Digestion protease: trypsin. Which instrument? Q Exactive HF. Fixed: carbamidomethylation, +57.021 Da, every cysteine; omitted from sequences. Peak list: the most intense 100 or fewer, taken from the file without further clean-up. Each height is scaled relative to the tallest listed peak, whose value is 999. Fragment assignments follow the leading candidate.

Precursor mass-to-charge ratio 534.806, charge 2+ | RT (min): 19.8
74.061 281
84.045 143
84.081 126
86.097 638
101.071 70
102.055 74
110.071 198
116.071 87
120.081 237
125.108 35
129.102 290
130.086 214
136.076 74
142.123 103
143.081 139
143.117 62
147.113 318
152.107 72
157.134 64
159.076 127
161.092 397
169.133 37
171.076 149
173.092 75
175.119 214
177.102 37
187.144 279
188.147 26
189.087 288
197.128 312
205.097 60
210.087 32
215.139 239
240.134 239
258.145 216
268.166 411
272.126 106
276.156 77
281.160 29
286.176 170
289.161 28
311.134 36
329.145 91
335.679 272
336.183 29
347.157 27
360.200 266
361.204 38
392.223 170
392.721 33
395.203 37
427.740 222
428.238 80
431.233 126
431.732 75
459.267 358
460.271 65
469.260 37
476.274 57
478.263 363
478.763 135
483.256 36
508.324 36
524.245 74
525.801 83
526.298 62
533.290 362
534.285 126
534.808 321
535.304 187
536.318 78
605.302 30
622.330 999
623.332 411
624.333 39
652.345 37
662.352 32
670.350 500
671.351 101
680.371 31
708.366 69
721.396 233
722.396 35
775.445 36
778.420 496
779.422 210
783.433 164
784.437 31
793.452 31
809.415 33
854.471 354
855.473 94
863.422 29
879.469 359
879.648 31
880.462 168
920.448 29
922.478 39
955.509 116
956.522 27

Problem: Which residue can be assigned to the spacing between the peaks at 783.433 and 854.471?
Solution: The spacing comes out at 71.038. That corresponds to alanine (A), residue mass 71.037.

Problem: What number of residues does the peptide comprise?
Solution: Residue count: 10.

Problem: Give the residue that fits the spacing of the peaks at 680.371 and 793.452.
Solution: Gap 113.081: leucine or isoleucine (L/I), residue mass 113.084.

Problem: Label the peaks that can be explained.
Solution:
mz,ion
147.113,y(1)
276.156,y(2)
476.274,y(4)
670.350,y(6)
335.679,y(6)^2+
783.433,y(7)
392.223,y(7)^2+
854.471,y(8)
427.740,y(8)^2+
478.263,y(9)^2+
215.139,b(2)
286.176,b(3)
680.371,b(7)
793.452,b(8)
129.102,y(1)-H2O
130.086,y(1)-NH3
258.145,y(2)-H2O
652.345,y(6)-H2O
469.260,y(9)-H2O^2+
197.128,b(2)-H2O
268.166,b(3)-H2O
775.445,b(8)-H2O
187.144,a(2)
525.801,p-H2O^2+
534.808,p^2+
173.092,int(TA)
395.203,int(LHGS)
74.061,immonium T
84.045,immonium E-H2O
84.081,immonium K-NH3
86.097,immonium L/I
102.055,immonium E
110.071,immonium H
188.147,a(2) M+1
336.183,y(6)^2+ M+1
392.721,y(7)^2+ M+1
428.238,y(8)^2+ M+1
478.763,y(9)^2+ M+1
526.298,p-H2O^2+ M+1
671.351,y(6) M+1
784.437,y(7) M+1
855.473,y(8) M+1

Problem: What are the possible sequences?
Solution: LTALHGSIEK (prob. 99%)
Probable co-eluting peptide: TSTGVYVANR, 2+, precursor 534.28. Ions: y(1) 175.119, b(2) 189.087, y(2) 289.161, b(4) 347.157, y(3) 360.200, y(4) 459.267, y(5) 622.330, y(6) 721.396, y(7) 778.420, y(8) 879.469